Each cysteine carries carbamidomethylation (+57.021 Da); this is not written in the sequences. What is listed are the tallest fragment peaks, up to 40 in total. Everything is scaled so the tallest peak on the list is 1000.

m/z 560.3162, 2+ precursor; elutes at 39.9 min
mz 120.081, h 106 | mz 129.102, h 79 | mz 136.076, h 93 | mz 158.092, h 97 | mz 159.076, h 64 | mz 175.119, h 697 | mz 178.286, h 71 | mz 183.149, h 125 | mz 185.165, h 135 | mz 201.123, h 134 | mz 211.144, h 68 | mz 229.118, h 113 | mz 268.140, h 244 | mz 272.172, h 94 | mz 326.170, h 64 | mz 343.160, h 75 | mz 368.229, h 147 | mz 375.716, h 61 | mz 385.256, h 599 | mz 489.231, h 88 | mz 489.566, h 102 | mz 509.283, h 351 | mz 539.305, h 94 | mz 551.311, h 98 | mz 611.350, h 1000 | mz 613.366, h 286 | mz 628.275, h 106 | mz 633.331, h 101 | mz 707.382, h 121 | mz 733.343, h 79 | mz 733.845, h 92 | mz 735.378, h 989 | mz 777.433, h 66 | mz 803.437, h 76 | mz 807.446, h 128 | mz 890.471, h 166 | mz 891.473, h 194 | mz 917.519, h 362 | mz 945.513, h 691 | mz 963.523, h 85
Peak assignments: [(175.119, "y1+ +R"), (385.256, "y3+ +PL"), (611.350, "y5+ +PE"), (509.283, "b5+"), (735.378, "b7+ +PE"), (945.513, "b9+ +PL"), (158.092, "y1-NH3+"), (368.229, "y3-NH3+"), (375.716, "y6-NH3++"), (807.446, "y7-NH3+"), (707.382, "a7+"), (917.519, "a9+"), (551.311, "parent-H2O++"), (183.149, "internal PL-CO"), (211.144, "internal PL")]
Match: (-17.03)-QLAGRPEPLR
How sure: 90%
Also possible: none
PTMs: cyclisation to pyroglutamate on the N-terminus
Formula: C49H82N16O14
Theoretical neutral mass: 1118.6196 Da
Precursor error: -1.6 ppm
Bond coverage: 3 of 9
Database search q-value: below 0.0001
Source protein: Protein tweety homolog 3 (TTYH3, Q9C0H2)
Residues: 157-166
Measured neutral mass: 1118.618 Da
Order not fixed by the main ion series: Q1-R5, P6-E7, P8-L9

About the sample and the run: The sample comes from Homo sapiens. Sample conditions: strain: U2OS; material: cells; genotype: overexpression of TMEM55B-GFP; extract: GFP immunoprecipitation, gel bands. Proteins were proteolysed with trypsin. Run on Orbitrap Fusion Lumos, fragmented with HCD.